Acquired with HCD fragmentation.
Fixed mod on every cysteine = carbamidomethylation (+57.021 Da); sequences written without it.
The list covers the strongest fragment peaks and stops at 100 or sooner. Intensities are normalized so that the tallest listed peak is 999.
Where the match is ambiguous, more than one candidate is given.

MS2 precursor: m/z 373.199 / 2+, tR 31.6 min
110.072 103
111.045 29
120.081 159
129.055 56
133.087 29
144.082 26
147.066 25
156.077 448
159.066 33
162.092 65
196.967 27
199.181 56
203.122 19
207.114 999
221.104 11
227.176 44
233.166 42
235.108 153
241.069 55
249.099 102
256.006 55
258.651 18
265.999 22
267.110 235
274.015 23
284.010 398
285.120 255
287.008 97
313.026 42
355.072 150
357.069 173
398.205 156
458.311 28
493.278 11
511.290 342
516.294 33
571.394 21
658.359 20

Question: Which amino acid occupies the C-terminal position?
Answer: H, histidine.

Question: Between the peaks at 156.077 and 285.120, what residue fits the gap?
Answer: A difference of 129.043 is observed; it matches glutamate (E), residue mass 129.043.

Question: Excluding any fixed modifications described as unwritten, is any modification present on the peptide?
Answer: Negative.

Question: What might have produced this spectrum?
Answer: SFLIEH
Reliability: 0.98

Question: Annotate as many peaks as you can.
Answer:
  110.072 immonium H
  120.081 immonium F
  156.077 y1
  199.181 int. LI-28
  207.114 a2
  227.176 int. LI
  235.108 b2
  267.110 y2-18
  285.120 y2
  398.205 y3
  493.278 y4-18
  511.290 y4
  658.359 y5

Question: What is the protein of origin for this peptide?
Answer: Zinc finger protein 189 (ZNF189, O75820), residues 357 to 362; it is shared, with other genes numbering 4.

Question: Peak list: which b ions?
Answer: b2.